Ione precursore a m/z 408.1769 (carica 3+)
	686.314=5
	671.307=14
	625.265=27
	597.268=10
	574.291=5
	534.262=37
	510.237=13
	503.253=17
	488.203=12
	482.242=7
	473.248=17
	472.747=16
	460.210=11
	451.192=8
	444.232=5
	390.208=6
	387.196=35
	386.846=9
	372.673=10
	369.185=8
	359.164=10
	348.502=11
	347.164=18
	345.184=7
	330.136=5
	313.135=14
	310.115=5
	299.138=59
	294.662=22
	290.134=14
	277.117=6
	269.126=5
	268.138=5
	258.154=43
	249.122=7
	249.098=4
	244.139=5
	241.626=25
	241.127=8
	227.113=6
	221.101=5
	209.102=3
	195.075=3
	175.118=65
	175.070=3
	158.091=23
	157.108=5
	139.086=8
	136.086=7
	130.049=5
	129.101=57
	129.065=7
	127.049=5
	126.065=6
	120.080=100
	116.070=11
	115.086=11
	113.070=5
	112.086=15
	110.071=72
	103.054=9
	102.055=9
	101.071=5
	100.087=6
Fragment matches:
y1 +R	175.118
y3 +EM(ox)	451.192
b3 +DSR	359.164
b4 +E	488.203
b5 +H	625.265
b5++	313.135
y1-H2O	157.108
y1-NH3	158.091
y2-CH4SO	258.154
y3-CH4SO	387.196
y4-CH4SO	534.262
a2	175.070
a4	460.210
a5	597.268
parent-CH4SO+++	386.846
int SREH	510.237
imm(E)	102.055
imm(H)	110.071
imm(R-NH3)	112.086
imm(F)	120.080
Candidates, best first:
  DSREHFEM(ox)R, high
Molecular formula: C49H75N17O18S
Calculated monoisotopic mass: 1221.5197 Da
Error: -8.8 ppm
Explained intensity: 52%
Bonds covered: 5 of 8
Source protein: Small ribosomal subunit protein uS10 (rpsJ, P66337)
Location: 60-68
Species: Streptomyces coelicolor
Order taken from the database: D1-R3, E7-M8

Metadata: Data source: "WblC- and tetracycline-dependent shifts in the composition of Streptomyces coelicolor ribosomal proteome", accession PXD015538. The sample was taken from Streptomyces coelicolor A3(2). Experimental condition: strain: A3(2); material: 70S ribosome fraction; genotype: wild type; treatment: untreated. Peptides were produced with trypsin as the protease. Fragmentation was carried out by HCD, with Q Exactive as the instrument.